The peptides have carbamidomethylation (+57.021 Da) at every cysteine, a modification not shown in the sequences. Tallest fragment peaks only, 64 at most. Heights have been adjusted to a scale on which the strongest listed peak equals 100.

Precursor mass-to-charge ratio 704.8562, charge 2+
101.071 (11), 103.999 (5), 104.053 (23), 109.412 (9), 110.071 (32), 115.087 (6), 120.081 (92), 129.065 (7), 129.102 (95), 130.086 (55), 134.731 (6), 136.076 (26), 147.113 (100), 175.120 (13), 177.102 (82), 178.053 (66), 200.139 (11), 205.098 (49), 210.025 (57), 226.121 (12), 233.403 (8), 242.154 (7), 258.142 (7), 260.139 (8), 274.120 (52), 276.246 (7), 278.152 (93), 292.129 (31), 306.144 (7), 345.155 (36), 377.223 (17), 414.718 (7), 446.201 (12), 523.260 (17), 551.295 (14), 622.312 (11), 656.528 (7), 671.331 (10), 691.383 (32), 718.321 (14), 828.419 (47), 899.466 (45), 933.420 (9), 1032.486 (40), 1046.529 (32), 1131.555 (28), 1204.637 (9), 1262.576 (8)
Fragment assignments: y1+ at 147.11, y2+ at 278.15, y3+ at 377.22, y6+ at 691.38, y7++ at 414.72, y8+ at 899.47, y9+ at 1046.53, y11+ at 1204.64, b2+ at 205.10, b3+ at 292.13, b7+ at 718.32, b9+ at 933.42, b10+ at 1032.49, b11+ at 1131.56, b12+ at 1262.58, y1-H2O+ at 129.10, y1-NH3+ at 130.09, b3-H2O+ at 274.12, b4-H2O+ at 345.16, a2+ at 177.10, int FSA at 306.14, Imm-Q at 101.07, Imm-M at 104.05, Imm-H at 110.07, Imm-F at 120.08
Peptide matches:
  GFSAFAHSQVVMK (confidence 99%)
Modified residues: none; Elemental formula: C64H97N17O17S; Theoretical neutral mass: 1407.6969 Da; Mass error: +0.7 ppm; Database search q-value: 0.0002; Order not fixed by the main ion series: G1-F2, S8-Q9

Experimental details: Proteins were subjected to digestion with trypsin. Data acquired on Orbitrap Fusion. These are deconvoluted peaks, so an ion of higher charge, the precursor included, can appear at its 1+ m/z.